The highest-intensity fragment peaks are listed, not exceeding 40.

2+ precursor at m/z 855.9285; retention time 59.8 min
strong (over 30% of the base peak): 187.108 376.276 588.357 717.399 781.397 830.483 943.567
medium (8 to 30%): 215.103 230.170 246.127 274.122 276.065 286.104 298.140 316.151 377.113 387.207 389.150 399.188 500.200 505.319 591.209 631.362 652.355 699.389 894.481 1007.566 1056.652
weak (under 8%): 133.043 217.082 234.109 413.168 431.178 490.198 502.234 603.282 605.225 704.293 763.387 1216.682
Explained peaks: [(133.043, "C(cam) immonium"), (187.108, "a2"), (215.103, "b2"), (230.170, "cleaved tag"), (298.140, "b3-H2O"), (316.151, "b3"), (376.276, "y1"), (377.113, "internal TDC(cam)"), (387.207, "internal C(cam)LL"), (389.150, "internal DC(cam)L"), (413.168, "b4-H2O"), (431.178, "b4"), (490.198, "internal TDC(cam)L"), (502.234, "internal DC(cam)LL"), (505.319, "y2"), (588.357, "y3-CH4SO"), (591.209, "b5"), (652.355, "y3"), (704.293, "b6"), (717.399, "y4-CH4SO"), (763.387, "y4-H2O"), (781.397, "y4"), (830.483, "y5-CH4SO"), (894.481, "y5"), (943.567, "y6-CH4SO"), (1007.566, "y6"), (1056.652, "y7-CH4SO"), (1216.682, "y8-CH4SO")]
Interpretation: DVTDC(cam)LLIEM(ox)EK(tmt)
Reliability: 0.99
Other possibilities: none found
PTMs: carbamidomethylation on C5, oxidation on M10 and a TMT 6/10/11-plex tag on K12
Elemental formula: C69[13C]4H124N15[15N]O26S2
Precursor error: +0.3 ppm
Matched intensity: 84%
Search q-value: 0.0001
Protein match: Cytochrome P450 2E1 (Cyp2e1, Q05421)
Protein's organism: Mus musculus
Observed mass: 1709.842 Da
Order not shown by the fragments: D1-V2

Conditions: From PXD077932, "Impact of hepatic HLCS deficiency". Species of origin: Mus musculus. The sample: run type: fraction series; material: liver; genotype: Hlcs floxed; time: 24 h fasted; tmt mix: eGFP-injected control and iCre-injected Hlcs liver knockout; fraction: 9. The protease here was trypsin. Instrument = Orbitrap Fusion Lumos; fragmentation = HCD.